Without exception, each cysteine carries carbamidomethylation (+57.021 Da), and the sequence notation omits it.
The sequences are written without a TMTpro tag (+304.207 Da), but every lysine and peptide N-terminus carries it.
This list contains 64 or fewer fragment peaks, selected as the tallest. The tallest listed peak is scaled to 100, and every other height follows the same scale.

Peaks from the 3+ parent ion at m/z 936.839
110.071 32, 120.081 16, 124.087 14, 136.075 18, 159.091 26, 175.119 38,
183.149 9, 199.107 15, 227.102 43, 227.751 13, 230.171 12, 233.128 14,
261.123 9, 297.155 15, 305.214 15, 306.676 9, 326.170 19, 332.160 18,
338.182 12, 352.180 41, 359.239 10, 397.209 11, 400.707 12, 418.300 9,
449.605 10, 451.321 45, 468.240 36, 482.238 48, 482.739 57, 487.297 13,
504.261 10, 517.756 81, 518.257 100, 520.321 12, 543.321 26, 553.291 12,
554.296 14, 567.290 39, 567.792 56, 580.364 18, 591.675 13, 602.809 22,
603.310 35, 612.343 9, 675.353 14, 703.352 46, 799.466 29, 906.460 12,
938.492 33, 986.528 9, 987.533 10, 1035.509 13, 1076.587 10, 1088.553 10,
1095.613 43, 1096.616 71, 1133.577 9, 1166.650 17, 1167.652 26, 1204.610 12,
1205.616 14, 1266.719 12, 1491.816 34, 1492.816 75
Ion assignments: 110.071 (imm H); 136.075 (imm Y); 175.119 (y1); 297.155 (internal PAQ); 305.214 (cleaved tag); 326.170 (internal PEV); 332.160 (internal PYA); 352.180 (b3^2); 359.239 (y3); 397.209 (internal PEVA); 400.707 (b4^2); 482.238 (b5^2); 482.739 (b5^2 isotope); 517.756 (b6^2); 518.257 (b6^2 isotope); 543.321 (b2); 567.290 (b7^2); 602.809 (b8^2); 675.353 (a3); 703.352 (b3); 799.466 (y7); 1095.613 (y10); 1133.577 (b7); 1166.650 (y11); 1204.610 (b8); 1205.616 (b8 isotope); 1491.816 (y14)
Proposed sequence: THCPYAVALPEVAPAQPLTEALR
Posterior probability: 0.99
Also possible: n/a
Share of listed intensity explained: 52%
Bond coverage: 13 of 22
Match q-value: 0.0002
Protein match: Integrator complex assembly factor BRAT1 (BRAT1, Q6PJG6)
Position in protein: 671-693
Measured neutral mass: 2807.495 Da

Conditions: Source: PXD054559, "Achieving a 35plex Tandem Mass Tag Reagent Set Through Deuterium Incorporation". In terms of species, the sample is from Homo sapiens. Sample conditions: material: cells. Enzymatic digestion was performed using trypsin. Precursor fragmentation: HCD.